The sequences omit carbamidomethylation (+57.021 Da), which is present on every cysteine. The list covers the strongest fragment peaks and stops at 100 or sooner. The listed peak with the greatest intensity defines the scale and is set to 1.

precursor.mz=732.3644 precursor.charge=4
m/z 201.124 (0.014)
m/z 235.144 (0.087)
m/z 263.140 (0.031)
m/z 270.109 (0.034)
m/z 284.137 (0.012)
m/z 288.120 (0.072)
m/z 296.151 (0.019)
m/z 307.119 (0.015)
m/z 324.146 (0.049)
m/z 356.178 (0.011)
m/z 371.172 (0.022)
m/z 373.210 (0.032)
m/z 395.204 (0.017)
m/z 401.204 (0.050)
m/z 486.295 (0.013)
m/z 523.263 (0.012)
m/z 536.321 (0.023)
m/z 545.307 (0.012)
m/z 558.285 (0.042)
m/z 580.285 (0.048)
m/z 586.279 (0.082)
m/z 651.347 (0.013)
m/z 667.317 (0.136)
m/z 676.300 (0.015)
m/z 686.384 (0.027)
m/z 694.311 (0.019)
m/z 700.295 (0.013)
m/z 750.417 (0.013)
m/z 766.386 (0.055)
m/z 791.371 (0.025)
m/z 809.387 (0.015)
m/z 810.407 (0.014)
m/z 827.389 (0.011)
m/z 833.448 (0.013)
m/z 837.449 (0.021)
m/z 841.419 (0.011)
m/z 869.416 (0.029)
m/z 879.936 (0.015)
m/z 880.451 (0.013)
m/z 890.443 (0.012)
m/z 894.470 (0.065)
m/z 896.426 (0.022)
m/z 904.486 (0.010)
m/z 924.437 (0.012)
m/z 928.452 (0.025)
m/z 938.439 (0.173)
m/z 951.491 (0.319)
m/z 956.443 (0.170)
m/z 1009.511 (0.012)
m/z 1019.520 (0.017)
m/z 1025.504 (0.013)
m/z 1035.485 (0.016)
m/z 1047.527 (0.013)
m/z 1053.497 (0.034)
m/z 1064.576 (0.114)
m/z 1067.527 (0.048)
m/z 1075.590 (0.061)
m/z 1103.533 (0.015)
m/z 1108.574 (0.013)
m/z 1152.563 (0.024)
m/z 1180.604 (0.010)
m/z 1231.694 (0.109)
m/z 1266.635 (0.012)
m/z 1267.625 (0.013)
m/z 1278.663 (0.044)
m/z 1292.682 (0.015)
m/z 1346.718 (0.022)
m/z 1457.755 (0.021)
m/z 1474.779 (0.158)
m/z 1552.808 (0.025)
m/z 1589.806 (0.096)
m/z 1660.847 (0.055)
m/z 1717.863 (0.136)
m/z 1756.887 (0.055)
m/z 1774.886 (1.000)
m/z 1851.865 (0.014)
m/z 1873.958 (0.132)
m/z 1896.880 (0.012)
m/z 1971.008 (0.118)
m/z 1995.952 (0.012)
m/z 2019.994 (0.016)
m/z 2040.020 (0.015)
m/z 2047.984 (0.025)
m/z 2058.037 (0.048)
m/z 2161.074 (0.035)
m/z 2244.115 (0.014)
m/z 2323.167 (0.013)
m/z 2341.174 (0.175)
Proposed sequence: YVWHPWSPVGGADQDRPVLVSGQGYR
Posterior probability: 99%
Competing matches: none found
Mods: none
Theoretical neutral mass: 2925.4311 Da
Precursor error: -0.9 ppm
Matched intensity: 72%
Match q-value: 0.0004
Protein: L-Lysine-8-amino-7-oxononanoate aminotransferase (bioK, A0ABY3ZE00)
Position in protein: 31-56
Species: Streptomyces rimosus
Residues whose order the peaks leave open: Y1-V2, W3-H4, P17-V18, G24-R26
Ion assignments: y17 = 1774.886 | y22 = 2341.174 | b7-H2O = 938.439 | b7 = 956.443 | y13 = 1474.779 | y6 = 667.317 | y16 = 1717.863 | y18 = 1873.958 | y19 = 1971.008 | y11 = 1231.694 | y14 = 1589.806 | a2 = 235.144 | b4 = 586.279 | y10 = 1075.590 | y15 = 1660.847 | y17-H2O = 1756.887 | y7 = 766.386 | int(WH) = 324.146 | y20 = 2058.037 | y5 = 580.285 | a4 = 558.285 | b19 = 2161.074 | b8 = 1053.497 | b2 = 263.140 | b6 = 869.416 | b18 = 2047.984 | a7 = 928.452 | b9 = 1152.563 | y12 = 1346.718 | int(PWS) = 371.172 | y13-NH3 = 1457.755 | int(WH-CO) = 296.151 | y3 = 395.204 | b8-H2O = 1035.485 | a18 = 2019.994 | y20-H2O = 2040.020 | b16 = 1851.865 | y21 = 2244.115 | y22-H2O = 2323.167 | a8 = 1025.504 | y4 = 523.263 | b23²⁺ = 1266.635 | a6 = 841.419

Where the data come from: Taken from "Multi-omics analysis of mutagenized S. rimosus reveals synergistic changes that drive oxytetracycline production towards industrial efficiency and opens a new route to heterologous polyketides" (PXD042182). Origin (species): Streptomyces rimosus subsp. rimosus. Digestion: trypsin. The data come from Q Exactive HF. Processing: isotope clusters collapsed and converted to charge 1; other peaks left as measured.